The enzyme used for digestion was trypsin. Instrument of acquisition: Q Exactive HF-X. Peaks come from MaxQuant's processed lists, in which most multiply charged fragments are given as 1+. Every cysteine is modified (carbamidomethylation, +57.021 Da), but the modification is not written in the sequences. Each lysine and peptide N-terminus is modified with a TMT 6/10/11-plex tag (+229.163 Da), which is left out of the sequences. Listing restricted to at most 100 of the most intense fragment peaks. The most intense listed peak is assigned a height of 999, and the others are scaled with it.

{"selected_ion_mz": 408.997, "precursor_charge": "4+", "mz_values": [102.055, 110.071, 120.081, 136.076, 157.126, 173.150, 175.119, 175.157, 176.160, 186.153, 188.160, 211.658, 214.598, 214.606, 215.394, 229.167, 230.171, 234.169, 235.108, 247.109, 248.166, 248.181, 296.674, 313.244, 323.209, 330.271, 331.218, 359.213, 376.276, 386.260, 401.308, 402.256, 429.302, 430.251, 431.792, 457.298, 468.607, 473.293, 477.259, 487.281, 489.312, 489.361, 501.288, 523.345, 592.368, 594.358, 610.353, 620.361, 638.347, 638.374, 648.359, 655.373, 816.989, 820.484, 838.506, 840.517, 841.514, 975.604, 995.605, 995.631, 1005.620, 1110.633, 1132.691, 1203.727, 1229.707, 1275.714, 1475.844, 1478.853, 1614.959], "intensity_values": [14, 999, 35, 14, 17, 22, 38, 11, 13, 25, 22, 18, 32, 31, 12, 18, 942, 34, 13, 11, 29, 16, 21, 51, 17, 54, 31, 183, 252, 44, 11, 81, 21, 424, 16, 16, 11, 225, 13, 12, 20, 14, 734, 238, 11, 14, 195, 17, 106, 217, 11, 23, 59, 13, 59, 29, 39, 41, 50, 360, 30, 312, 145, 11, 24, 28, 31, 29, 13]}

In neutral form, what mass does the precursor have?
Subtract 1.00728 from the m/z and multiply the result by 4: 1631.959 Da.

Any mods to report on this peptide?
No, there is none to report.

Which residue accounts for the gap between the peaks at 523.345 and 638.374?
The gap equals 115.029 and corresponds to aspartate (D), which has a residue mass of 115.027.

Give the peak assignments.
102.055 is E immonium | 110.071 is H immonium | 120.081 is F immonium | 230.171 is tag ion | 331.218 is a1+ | 359.213 is b1+ | 376.276 is y1+ | 402.256 is a2+ | 430.251 is b2+ | 473.293 is a3+ | 489.312 is y4-H2O++ | 501.288 is b3+ | 523.345 is y2+ | 610.353 is a4+ | 620.361 is y3-H2O+ | 638.347 is b4+ | 638.374 is y3+ | 816.989 is prec++ | 995.605 is b5+ | 995.631 is y4+ | 1110.633 is b6+ | 1132.691 is y5+ | 1203.727 is y6+

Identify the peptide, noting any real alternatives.
EAAHKDFK
Estimated confidence: secure, 99%
Also possible: none in contention